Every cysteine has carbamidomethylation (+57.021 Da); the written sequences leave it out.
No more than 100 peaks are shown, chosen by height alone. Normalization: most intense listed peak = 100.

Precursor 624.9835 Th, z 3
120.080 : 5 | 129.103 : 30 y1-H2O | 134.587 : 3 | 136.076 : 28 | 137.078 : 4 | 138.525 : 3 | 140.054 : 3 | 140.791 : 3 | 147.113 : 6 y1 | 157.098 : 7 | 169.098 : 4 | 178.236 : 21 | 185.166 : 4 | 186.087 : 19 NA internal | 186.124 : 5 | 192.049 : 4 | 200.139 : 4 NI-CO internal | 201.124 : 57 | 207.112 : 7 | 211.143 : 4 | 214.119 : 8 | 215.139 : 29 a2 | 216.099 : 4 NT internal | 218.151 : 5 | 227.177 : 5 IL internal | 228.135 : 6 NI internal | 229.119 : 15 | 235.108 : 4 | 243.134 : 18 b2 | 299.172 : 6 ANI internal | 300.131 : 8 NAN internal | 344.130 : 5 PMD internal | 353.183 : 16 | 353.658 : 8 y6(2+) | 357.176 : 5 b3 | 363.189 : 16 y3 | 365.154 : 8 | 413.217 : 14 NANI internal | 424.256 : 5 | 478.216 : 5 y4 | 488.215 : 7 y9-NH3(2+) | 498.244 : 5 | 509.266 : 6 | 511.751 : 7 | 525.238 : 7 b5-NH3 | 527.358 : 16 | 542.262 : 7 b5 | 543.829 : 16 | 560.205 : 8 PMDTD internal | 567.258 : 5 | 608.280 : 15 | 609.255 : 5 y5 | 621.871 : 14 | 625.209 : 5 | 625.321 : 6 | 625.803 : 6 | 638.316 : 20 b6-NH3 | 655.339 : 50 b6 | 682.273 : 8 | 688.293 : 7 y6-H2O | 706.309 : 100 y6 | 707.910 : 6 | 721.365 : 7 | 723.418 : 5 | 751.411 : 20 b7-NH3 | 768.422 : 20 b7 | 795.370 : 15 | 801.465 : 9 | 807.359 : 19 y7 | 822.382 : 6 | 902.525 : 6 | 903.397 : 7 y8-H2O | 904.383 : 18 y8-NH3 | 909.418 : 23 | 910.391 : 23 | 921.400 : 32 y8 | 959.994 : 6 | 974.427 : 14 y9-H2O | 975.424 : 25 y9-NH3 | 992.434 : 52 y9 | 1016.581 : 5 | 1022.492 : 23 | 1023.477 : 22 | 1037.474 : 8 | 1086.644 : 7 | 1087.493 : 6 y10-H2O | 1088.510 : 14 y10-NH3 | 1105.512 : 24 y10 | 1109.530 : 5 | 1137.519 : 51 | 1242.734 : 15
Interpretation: IENANILIANTPMDTDK
Conf.: tentative, 50%
Lower-ranked matches: LENANILIANTPMDTDK [tentative, 50%]
I/L variants: identical fragment masses.
Precursor neutral mass: 1871.929 Da

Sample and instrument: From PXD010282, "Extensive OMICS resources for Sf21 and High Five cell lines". The study covers Spodoptera frugiperda and Trichoplusia ni. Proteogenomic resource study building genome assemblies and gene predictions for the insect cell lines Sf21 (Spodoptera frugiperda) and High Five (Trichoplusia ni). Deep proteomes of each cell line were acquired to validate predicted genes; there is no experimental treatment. Experimental condition: strain: High Five; material: cells; extract: tryptic peptides, high pH reversed-phase prefractionated; method: MaxQuant Andromeda peak list, HCD FTMS. The digest was prepared with trypsin. Fragment m/z values are singly charged equivalents where a charge could be assigned, and as recorded otherwise.